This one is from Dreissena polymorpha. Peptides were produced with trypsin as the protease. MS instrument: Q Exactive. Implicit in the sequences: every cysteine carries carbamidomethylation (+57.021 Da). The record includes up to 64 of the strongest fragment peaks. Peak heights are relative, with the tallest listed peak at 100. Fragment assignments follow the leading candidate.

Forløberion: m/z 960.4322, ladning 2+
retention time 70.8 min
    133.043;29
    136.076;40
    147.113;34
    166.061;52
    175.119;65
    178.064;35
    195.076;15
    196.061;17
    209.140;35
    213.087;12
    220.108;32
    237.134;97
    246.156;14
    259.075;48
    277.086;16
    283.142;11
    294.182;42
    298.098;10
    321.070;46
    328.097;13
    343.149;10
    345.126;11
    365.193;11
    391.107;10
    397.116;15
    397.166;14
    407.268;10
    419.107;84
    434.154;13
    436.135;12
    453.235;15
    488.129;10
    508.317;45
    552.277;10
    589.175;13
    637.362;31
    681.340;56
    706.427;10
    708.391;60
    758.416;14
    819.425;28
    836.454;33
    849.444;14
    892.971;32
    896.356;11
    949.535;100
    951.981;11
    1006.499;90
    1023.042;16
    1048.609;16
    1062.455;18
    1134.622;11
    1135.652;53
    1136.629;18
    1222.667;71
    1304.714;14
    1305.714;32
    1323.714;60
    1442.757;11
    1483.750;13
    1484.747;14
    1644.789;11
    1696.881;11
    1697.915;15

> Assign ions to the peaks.
147.11 (y1 +K), 294.18 (y2 +F), 407.27 (y3 +L), 508.32 (y4 +T), 637.36 (y5 +E), 708.39 (y6 +A), 836.45 (y7 +Q), 949.54 (y8 +L), 1048.61 (y9 +V), 1135.65 (y10 +S), 1222.67 (y11 +S), 1323.71 (y12 +T), 1483.75 (y13 +C), 277.09 (b2 +EM(+15.99)), 819.43 (y7-NH3), 1305.71 (y12-H2O), 213.09 (b2-CH4SO), 259.08 (b2-H2O), 419.11 (b3-H2O), 321.07 (int. CC), 133.04 (immonium C(cam)), 1484.75 (y13 13C)

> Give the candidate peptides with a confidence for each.
EM(+15.99)CCTSSVLQAETLFK - secure

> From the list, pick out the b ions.
b2.

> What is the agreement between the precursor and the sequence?
The calculated m/z comes out at 960.4310, for an error of +1.2 ppm.

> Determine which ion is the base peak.
What appears at m/z 949.535 is y8, namely the last 8 residues (LQAETLFK), charge 1+.

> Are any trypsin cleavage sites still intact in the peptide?
There are none.